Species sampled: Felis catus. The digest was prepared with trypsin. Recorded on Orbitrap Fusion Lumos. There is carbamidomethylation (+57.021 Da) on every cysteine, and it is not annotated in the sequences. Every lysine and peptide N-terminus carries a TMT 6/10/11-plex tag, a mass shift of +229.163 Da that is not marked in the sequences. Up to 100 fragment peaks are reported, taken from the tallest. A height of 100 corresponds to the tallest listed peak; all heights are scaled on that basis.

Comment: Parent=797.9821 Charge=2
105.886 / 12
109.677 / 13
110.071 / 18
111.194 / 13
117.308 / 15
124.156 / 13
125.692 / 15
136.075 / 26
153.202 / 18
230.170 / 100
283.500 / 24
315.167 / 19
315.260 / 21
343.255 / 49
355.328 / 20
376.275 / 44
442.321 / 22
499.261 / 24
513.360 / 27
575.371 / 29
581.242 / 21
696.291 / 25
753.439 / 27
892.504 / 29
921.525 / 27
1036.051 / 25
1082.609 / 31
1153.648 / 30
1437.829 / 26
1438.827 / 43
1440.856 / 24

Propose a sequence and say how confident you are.
  LVASAYSVAQK	99%

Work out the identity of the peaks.
  136.075 imm. Y
  230.170 whole tag
  315.260 a1
  343.255 b1
  376.275 y1
  442.321 b2
  513.360 b3
  575.371 y3
  921.525 b7
  1082.609 y8
  1153.648 y9

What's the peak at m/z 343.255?
Identity of m/z 343.255: b1 - the first residue (L), charge 1+.